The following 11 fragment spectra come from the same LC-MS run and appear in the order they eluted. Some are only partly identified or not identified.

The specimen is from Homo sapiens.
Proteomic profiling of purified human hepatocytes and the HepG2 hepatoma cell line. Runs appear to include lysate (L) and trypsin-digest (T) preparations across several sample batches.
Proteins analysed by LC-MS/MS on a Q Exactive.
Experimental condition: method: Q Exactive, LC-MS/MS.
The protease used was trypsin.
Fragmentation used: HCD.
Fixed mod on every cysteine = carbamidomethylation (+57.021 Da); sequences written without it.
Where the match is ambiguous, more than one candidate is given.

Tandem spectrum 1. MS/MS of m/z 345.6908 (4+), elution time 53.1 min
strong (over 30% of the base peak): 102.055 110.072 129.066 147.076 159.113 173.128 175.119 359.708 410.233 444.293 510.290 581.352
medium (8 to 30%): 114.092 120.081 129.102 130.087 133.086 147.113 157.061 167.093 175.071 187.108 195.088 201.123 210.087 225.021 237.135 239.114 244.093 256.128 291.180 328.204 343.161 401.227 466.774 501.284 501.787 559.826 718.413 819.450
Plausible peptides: {"SSSVSLTHHVGLR": 0.99}
Species: Homo sapiens
Peak labels: internal-SV-CO at 159.113, y5 at 581.352, imm(H) at 110.072, y9²⁺ at 510.290, a2 at 147.076, y4 at 444.293, y7²⁺ at 410.233, y6²⁺ at 359.708, y1 at 175.119, internal-SL-CO at 173.128, internal-TH at 239.114, b2 at 175.071, y5²⁺ at 291.180, internal-SL at 201.123, y6 at 718.413, internal-SV at 187.108, y7 at 819.450, b2-H2O at 157.061, internal-HV at 237.135, b3-H2O at 244.093, y9-H2O²⁺ at 501.284, y7-H2O²⁺ at 401.227, y8²⁺ at 466.774, y10²⁺ at 559.826, b4-H2O at 343.161

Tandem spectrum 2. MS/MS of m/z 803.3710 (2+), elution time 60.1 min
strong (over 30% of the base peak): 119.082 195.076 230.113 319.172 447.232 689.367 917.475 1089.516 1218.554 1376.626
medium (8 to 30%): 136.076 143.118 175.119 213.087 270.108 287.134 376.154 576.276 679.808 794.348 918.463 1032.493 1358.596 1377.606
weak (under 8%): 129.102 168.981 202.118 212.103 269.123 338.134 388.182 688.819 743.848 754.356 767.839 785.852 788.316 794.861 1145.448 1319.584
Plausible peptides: {"TQGTEGDLN(+0.98)LEQGSR": 0.99}
Species: Homo sapiens
Peak labels: b2 at 230.113, y13 at 1376.626, y10 at 1089.516, y8 at 917.475, y11 at 1218.554, y6 at 689.367, y4 at 447.232, y3 at 319.172, b3 at 287.134, y5 at 576.276, y1 at 175.119, b2-NH3 at 213.087, y9 at 1032.493, b3-NH3 at 270.108, y13-H2O at 1358.596, y13-H2O²⁺ at 679.808, b4 at 388.182, y14-H2O²⁺ at 743.848, precursor-NH3²⁺ at 794.861, b2-H2O at 212.103, y13²⁺ at 688.819, a2 at 202.118, b3-H2O at 269.123

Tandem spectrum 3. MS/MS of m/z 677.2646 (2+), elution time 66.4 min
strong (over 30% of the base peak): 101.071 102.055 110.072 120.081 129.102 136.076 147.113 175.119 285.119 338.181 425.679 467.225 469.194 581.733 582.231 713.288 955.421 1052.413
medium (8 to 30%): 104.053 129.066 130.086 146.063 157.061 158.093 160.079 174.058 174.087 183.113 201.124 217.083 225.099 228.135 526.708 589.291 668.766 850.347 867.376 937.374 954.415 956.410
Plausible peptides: {"(+43.01)-MQNSHMDEYR": 0.90}
Species: Homo sapiens
Peak labels: y1 at 175.119, y2 at 338.181, imm(H) at 110.072, imm(Q) at 101.071, y5 at 713.288, imm(Y) at 136.076, y7²⁺ at 469.194, y6²⁺ at 425.679, y3 at 467.225, imm(E) at 102.055, y9-NH3²⁺ at 581.733, imm(M) at 104.053, internal-SH at 225.099, y6 at 850.347, y7 at 937.374, y1-NH3 at 158.093

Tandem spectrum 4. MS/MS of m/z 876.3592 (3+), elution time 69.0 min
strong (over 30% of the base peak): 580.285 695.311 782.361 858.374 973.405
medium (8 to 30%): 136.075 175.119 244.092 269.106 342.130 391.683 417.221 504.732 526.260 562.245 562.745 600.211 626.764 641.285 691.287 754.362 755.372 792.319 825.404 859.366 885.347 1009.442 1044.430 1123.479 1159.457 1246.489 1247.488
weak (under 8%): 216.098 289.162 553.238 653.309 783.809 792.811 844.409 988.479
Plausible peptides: {"MHDRLEPEDEESDADYDYQNR": 0.99}
Species: Homo sapiens
Peak labels: b6 at 782.361, y6 at 858.374, y5 at 695.311, y4 at 580.285, y7 at 973.405, y8 at 1044.430, b13²⁺ at 792.319, b9²⁺ M+1 at 562.745, b10²⁺ at 626.764, b11²⁺ at 691.287, b9²⁺ at 562.245, internal-PED at 342.130, b2 at 269.106, b15²⁺ at 885.347, y9 at 1159.457, y1 at 175.119, b6²⁺ at 391.683, y3 at 417.221, a6 at 754.362, imm(Y) at 136.075, y10 M+1 at 1247.488, y10 at 1246.489, b8²⁺ at 504.732, internal-PEDEE at 600.211, b9 at 1123.479, b9-H2O²⁺ at 553.238, y2 at 289.162, b13-NH3²⁺ at 783.809, b5 at 653.309

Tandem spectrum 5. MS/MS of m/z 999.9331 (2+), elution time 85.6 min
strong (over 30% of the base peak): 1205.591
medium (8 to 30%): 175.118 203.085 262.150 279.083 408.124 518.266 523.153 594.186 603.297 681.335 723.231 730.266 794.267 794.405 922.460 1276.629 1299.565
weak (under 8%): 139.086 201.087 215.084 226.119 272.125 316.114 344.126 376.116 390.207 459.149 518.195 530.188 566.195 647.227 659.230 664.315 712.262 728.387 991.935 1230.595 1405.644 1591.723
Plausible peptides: {"M(+15.99)MEDAEAPGEQLYQQSR": 0.50, "MM(+15.99)EDAEAPGEQLYQQSR": 0.45}
Species: Homo sapiens
Peak labels for the first candidate: y10 at 1205.591, b2 at 279.083, y11 at 1276.629, b3 at 408.124, b4 at 523.153, y5 at 681.335, y4 at 518.266, y1 at 175.118, b5 at 594.186, y2 at 262.150, b7 at 794.267, b6 at 723.231, y6 at 794.405, y10²⁺ at 603.297, b7-CH4SO at 730.266, y7 at 922.460, y12 at 1405.644, y3 at 390.207, b4-CH4SO at 459.149, y5-NH3 at 664.315, internal-MED at 376.116, b3-CH4SO at 344.126, b2-CH4SO at 215.084, b5-CH4SO at 530.188, internal-APG at 226.119, b6-CH4SO at 659.230, y14 at 1591.723, internal-EDA at 316.114, internal-AEA at 272.125, a5 at 566.195, internal-AE at 201.087

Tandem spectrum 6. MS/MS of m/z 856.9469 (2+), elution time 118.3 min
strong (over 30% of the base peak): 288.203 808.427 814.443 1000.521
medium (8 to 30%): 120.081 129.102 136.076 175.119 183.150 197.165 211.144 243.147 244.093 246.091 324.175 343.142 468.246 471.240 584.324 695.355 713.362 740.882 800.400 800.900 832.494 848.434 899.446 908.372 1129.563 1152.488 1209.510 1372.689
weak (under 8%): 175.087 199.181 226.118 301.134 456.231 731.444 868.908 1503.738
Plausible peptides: {"LPMNKEWPSNLDLR": 0.99}
Species: Homo sapiens
Peak labels: y2 at 288.203, y7 at 814.443, y8 at 1000.521, y9 at 1129.563, y1 at 175.119, y13²⁺ M+1 at 800.900, precursor-NH3²⁺ at 848.434, y13²⁺ at 800.400, b2 at 211.144, a2 at 183.150, b7 at 899.446, b3-H2O at 324.175, internal-PMN at 343.142, b5 at 584.324, internal-NK at 243.147, internal-PMNK at 471.240, b6 at 713.362, b6-H2O at 695.355, internal-MN at 246.091, b4 at 456.231

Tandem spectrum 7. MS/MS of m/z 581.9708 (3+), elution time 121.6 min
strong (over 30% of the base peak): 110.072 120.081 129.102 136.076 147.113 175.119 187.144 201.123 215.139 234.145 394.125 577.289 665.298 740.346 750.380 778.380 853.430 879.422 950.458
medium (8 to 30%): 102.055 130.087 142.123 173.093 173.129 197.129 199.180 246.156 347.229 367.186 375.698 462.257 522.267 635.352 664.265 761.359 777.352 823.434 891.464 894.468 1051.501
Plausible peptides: {"(+42.01)-DNGKHALIIYDDLSK": 0.98}
Species: Homo sapiens
Peak labels: imm(Y) at 136.076, y6 at 740.346, b7 at 778.380, y7 at 853.430, y1-H2O at 129.102, y2 at 234.145, imm(H) at 110.072, y5 at 577.289, b6 at 665.298, internal-YDD at 394.125, y1 at 147.113, internal-LS at 201.123, b8 at 891.464, y11-H2O²⁺ at 635.352, y4 at 462.257, y3 at 347.229, internal-LS-CO at 173.129, b7-NH3 at 761.359, y1-NH3 at 130.087

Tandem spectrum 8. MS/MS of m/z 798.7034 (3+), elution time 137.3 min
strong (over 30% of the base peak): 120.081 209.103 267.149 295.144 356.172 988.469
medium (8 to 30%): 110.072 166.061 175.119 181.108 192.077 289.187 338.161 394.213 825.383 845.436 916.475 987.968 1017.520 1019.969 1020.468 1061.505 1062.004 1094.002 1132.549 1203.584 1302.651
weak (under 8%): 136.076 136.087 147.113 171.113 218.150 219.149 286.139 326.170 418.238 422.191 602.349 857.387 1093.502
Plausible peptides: {"AHFPLDVQWNDLDYM(+15.99)DSRR": 0.90}
Species: Homo sapiens
Peak labels: b2 at 209.103, imm(F) at 120.081, b3 at 356.172, y16-CH4SO²⁺ M+1 at 988.469, y16²⁺ M+1 at 1020.468, y16-CH4SO²⁺ at 987.968, y16²⁺ at 1019.969, a2 at 181.108, y17-CH4SO²⁺ M+1 at 1062.004, y17²⁺ M+1 at 1094.002, imm(H) at 110.072, y1 at 175.119, b3-H2O at 338.161, y17-CH4SO²⁺ at 1061.505, y13-CH4SO²⁺ at 825.383, y17²⁺ at 1093.502, imm(Y) at 136.076, internal-PLD at 326.170, y13²⁺ at 857.387, y6²⁺ at 422.191

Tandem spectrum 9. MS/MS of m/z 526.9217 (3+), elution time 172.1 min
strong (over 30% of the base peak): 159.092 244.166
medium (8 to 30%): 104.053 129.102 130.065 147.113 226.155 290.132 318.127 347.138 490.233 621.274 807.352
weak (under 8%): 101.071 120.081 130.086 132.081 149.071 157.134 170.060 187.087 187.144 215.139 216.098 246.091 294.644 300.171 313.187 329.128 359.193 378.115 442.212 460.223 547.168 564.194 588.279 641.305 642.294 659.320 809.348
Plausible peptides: {"MNTLQAIWMMDPK": 0.99}
Species: Homo sapiens
Peak labels: y2 at 244.166, imm(W) at 159.092, y6 at 807.352, y2-H2O at 226.155, y5 at 621.274, y1-H2O at 129.102, y1 at 147.113, imm(M) at 104.053, internal-WM-CO at 290.132, b3 at 347.138, internal-WM at 318.127, y4 at 490.233, internal-WMMD at 564.194, b6 at 659.320, b6-NH3 at 642.294, b2 at 246.091, b3-H2O at 329.128, b6-H2O at 641.305, internal-NT at 216.098, internal-LQA at 313.187, b5 at 588.279, internal-TL at 215.139, imm(Q) at 101.071, b4-H2O at 442.212, b4 at 460.223, y3 at 359.193, internal-MMD at 378.115, internal-TL-CO at 187.144, y1-NH3 at 130.086, internal-IW at 300.171

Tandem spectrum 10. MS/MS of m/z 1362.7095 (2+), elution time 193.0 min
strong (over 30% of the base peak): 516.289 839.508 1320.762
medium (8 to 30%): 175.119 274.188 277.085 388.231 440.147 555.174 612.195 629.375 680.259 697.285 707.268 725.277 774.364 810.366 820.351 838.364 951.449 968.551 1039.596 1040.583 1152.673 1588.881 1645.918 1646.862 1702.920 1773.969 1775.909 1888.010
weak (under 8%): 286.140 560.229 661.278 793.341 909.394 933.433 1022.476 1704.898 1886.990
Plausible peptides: {"M(+15.99)EYDGILIAGGPGNPALAEPLIQNVR": 0.99}
Species: Homo sapiens
Peak labels: y7 at 839.508, y12 at 1320.762, y4 at 516.289, y8 at 968.551, y18 at 1773.969, y9 at 1039.596, b7 at 838.364, y17 at 1702.920, y3 at 388.231, y1 at 175.119, y15 at 1588.881, a6 at 697.285, b3 at 440.147, b6 at 725.277, b7-CH4SO at 774.364, b2 at 277.085, y10 at 1152.673, b8 at 951.449, y5 at 629.375, b4 at 555.174, y16 at 1645.918, b7-H2O at 820.351, b5 at 612.195, a7 at 810.366, b6-H2O at 707.268, y2 at 274.188, b6-CH4SO at 661.278, b9 at 1022.476, b8-H2O at 933.433, internal-DGI at 286.140

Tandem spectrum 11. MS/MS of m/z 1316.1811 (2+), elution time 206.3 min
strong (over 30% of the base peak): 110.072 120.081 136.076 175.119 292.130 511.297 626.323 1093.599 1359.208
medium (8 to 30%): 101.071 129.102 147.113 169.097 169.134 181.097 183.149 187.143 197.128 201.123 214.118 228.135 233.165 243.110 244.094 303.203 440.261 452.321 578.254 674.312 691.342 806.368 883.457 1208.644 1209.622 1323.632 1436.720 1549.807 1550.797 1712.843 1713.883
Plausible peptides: {"ATYQNLDIYLLDDPLSAVDAHVGK": 0.90}
Species: Homo sapiens
Peak labels: imm(Y) at 136.076, y11 at 1093.599, internal-YQ at 292.130, y5 at 511.297, imm(H) at 110.072, y6 at 626.323, b7 at 806.368, y1-H2O at 129.102, y4 at 440.261, y14 at 1436.720, y13 at 1323.632, b6 at 691.342, b5 at 578.254, internal-LS at 201.123, y1 at 147.113, y9 at 883.457, y12 at 1208.644, y3 at 303.203, b6-NH3 at 674.312, y15 at 1549.807, imm(Q) at 101.071, internal-NL at 228.135, internal-QN at 243.110